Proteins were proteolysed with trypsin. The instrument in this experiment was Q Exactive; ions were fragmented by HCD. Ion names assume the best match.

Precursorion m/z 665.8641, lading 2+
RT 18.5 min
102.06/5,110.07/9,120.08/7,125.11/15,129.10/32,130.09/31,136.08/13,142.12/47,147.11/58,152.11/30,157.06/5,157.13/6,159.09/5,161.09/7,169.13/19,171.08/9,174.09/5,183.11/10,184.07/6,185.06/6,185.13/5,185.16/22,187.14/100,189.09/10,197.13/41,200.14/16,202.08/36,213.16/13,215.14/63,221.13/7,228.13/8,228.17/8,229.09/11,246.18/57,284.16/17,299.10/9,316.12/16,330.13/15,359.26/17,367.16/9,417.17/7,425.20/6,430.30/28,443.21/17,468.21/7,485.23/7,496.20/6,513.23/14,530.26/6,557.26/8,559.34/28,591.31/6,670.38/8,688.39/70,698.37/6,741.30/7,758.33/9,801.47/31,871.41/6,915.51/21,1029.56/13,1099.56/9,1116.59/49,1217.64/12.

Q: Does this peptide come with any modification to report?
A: No, none.

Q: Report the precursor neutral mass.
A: Applying (m/z − 1.00728) × 2 yields 1329.714 Da.

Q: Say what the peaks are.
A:
y1 +K 147.11
y2 +V 246.18
y3 +I 359.26
y4 +A 430.30
y5 +E 559.34
y6 +E 688.39
y7 +I 801.47
y8 +N 915.51
y9 +N 1029.56
y10 +S 1116.59
y11 +T 1217.64
b2 +LT 215.14
b5 +SNN 530.26
y1-H2O 129.10
y1-NH3 130.09
y2-H2O 228.17
y6-H2O 670.38
y10-NH3 1099.56
b2-H2O 197.13
b3-H2O 284.16
b5-NH3 513.23
a2 187.14
int AI-CO 157.13
int TS-CO 161.09
int TS-H2O 171.08
int SN-CO 174.09
int SN-H2O 184.07
int AI 185.13
int IV-CO 185.16
int TS 189.09
int NI-CO 200.14
int SN 202.08
int IV 213.16
int NI 228.13
int NN 229.09
int SNN 316.12
int EEA 330.13
int TSNN 417.17
int IEEA 443.21
imm. E 102.06

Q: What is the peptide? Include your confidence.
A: LTSNNIEEAIVK
P(correct): 99%
Alternative assignments: none

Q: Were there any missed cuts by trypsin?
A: There are none.